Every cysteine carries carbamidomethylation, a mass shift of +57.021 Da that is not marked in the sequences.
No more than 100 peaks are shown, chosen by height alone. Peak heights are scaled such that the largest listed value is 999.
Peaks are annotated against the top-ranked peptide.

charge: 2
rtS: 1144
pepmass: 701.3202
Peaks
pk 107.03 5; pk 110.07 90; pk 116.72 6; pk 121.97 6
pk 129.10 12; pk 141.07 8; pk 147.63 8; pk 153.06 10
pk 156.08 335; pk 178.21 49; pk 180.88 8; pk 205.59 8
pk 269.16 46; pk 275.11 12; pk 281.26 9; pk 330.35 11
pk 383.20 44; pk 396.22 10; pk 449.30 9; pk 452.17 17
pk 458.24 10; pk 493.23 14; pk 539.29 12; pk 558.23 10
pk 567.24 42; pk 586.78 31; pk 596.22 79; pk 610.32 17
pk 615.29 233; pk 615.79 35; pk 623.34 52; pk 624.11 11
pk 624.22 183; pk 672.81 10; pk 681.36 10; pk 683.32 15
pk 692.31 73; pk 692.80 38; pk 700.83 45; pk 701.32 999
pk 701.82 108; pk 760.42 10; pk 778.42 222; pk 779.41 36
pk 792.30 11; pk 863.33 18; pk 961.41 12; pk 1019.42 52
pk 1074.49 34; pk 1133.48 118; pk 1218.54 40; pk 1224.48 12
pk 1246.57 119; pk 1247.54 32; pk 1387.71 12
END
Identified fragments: y1 at 156.08; y2 at 269.16; y3 at 383.20; y5 at 539.29; y6 at 610.32; y7 at 681.36; y8 at 778.42; y9++ at 458.24; y11++ at 586.78; y12++ at 615.29; y13++ at 672.81; b6 at 624.22; b8 at 792.30; b9 at 863.33; b11 at 1019.42; b12 at 1133.48; b12++ at 567.24; b13 at 1246.57; b12-H2O++ at 558.23; a6 at 596.22; a13 at 1218.54; precursor-H2O++ at 692.31; precursor++ at 701.32; PAAGV internal at 396.22; GPCH internal at 452.17; imm H at 110.07; y12++ iso1 at 615.79; precursor-H2O++ iso1 at 692.80; precursor++ iso1 at 701.82
Possible sequences:
- GDGPCHPAAGVNIH [confident]
Calculated monoisotopic mass: 1400.6255 Da
Cleavages seen: 11 of 13
Observed mass: 1400.626 Da
Termini: one end was not made by the enzyme
Stretches of unproven order: P4-C5, G10-V11

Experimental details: Recorded for this sample: run type: standard; material: synthetic tryptic peptide pool. Fragment spectra were generated by HCD and measured on Orbitrap Fusion ETD. Origin: chemical peptide synthesis.